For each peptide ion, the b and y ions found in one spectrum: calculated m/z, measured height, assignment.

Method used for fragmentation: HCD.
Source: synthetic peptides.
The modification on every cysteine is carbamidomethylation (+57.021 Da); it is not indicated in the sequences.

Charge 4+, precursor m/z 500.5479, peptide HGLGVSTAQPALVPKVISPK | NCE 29
[147.113,11] y1
[195.088,4] b2
[244.166,11] y2
[276.150,2] b6^2
[308.172,3] b3
[331.198,6] y3
[365.193,19] b4
[383.585,11] y11^3
[384.753,9] y7^2
[434.287,3] y8^2
[444.282,2] y4
[464.262,32] b5
[490.829,2] y9^2
[526.347,8] y10^2
[543.350,3] y5
[551.294,12] b6
[574.874,100] y11^2
[616.343,15] b13^2
[638.903,3] y12^2
[652.341,15] b7
[674.422,4] y13^2
[723.378,11] b8
[768.498,55] y7
[851.437,3] b9
[867.566,10] y8
[980.650,9] y9
[1051.687,4] y10
[1148.740,7] y11

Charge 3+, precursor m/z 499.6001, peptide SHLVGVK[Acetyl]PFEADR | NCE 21
[175.119,1] y1
[225.098,1] b2
[338.182,3] b3
[361.183,3] y3
[367.677,38] y6^2
[382.227,31] b7^2
[430.753,2] b8^2
[437.251,5] b4
[452.730,9] y7^2
[490.226,7] y4
[494.272,4] b5
[593.341,24] b6
[637.294,5] y5
[734.347,100] y6
[763.446,18] b7

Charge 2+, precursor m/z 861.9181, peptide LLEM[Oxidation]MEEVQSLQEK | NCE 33
[147.113,21] y1
[227.175,95] b2
[276.155,39] y2
[356.218,46] b3
[404.214,54] y3
[503.253,25] b4
[517.298,39] y4
[604.330,100] y5
[610.795,3] y10^2
[634.294,6] b5
[684.313,5] y11^2
[732.389,74] y6
[748.834,1] y12^2
[763.336,7] b6
[831.457,66] y7
[892.379,6] b7
[960.500,63] y8
[991.448,5] b8
[1089.542,68] y9
[1220.583,66] y10
[1367.618,15] y11
[1496.661,10] y12

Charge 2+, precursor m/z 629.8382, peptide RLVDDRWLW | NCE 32
[205.097,22] y1
[270.192,2] b2
[318.181,13] y2
[369.261,5] b3
[378.212,35] b6^2
[471.251,16] b7^2
[484.288,100] b4
[527.793,38] b8^2
[599.315,42] b5
[660.362,41] y4
[755.416,3] b6
[775.389,96] y5
[890.416,11] y6
[989.484,15] y7
[1102.568,21] y8

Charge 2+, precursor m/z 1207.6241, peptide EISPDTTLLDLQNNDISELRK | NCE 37
[147.113,6] y1
[243.134,27] b2
[303.214,20] y2
[330.166,15] b3
[416.298,60] y3
[545.341,13] y4
[632.373,57] y5
[643.293,8] b6
[665.360,5] y11^2
[744.341,10] b7
[745.457,95] y6
[779.415,5] y13^2
[857.425,6] b8
[860.484,26] y7
[974.527,27] y8
[1088.569,69] y9
[1198.620,18] b11
[1216.628,53] y10
[1329.712,100] y11
[1444.739,97] y12
[1557.823,61] y13
[1670.907,23] y14
[1771.955,12] y15
[1873.003,5] y16

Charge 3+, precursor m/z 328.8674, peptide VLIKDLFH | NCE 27
[156.077,96] y1
[213.160,7] b2
[303.145,43] y2
[330.179,28] y5^2
[386.721,22] y6^2
[416.229,17] y3
[443.263,15] y7^2
[531.256,60] y4
[659.351,100] y5
[772.435,14] y6